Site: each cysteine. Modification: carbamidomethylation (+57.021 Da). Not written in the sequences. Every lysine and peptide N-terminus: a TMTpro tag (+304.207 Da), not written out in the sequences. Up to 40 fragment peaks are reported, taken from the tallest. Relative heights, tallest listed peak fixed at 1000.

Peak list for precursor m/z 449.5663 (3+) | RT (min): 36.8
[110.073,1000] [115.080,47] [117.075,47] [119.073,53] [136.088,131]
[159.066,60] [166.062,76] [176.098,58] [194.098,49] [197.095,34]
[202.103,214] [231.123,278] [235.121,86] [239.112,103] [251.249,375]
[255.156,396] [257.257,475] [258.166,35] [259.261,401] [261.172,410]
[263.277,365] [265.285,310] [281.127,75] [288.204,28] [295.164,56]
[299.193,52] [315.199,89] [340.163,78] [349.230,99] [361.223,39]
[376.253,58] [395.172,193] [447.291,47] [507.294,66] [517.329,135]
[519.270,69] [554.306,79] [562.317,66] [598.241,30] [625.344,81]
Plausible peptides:
  AADCAHELR | tentative, 55%
  other | tentative, 45%
Neutral mass: 1345.677 Da
Identified fragments:
[110.073,1000](imm. H) [115.080,47](unknown) [117.075,47](unknown) [119.073,53](unknown) [136.088,131](unknown)
[159.066,60](unknown) [166.062,76](unknown) [176.098,58](unknown) [194.098,49](unknown) [197.095,34](unknown)
[202.103,214](unknown) [231.123,278](unknown) [235.121,86](unknown) [239.112,103](unknown) [251.249,375](unknown)
[255.156,396](unknown) [257.257,475](unknown) [258.166,35](unknown) [259.261,401](unknown) [261.172,410](unknown)
[263.277,365](unknown) [265.285,310](unknown) [281.127,75](unknown) [288.204,28](y2) [295.164,56](unknown)
[299.193,52](unknown) [315.199,89](unknown) [340.163,78](unknown) [349.230,99](unknown) [361.223,39](unknown)
[376.253,58](b1) [395.172,193](unknown) [447.291,47](b2) [507.294,66](unknown) [517.329,135](unknown)
[519.270,69](unknown) [554.306,79](y4) [562.317,66](b3) [598.241,30](unknown) [625.344,81](y5)

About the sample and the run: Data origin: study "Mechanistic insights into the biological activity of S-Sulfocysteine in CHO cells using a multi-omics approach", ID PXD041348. The origin of the sample is Cricetulus griseus. The sample: run type: fraction series; strain: CHO-K1 GS; material: cells; extract: tryptic peptides, high pH reversed-phase fraction; fraction: fraction 1. Digestion was done with trypsin. Spectra were acquired on timsTOF Pro.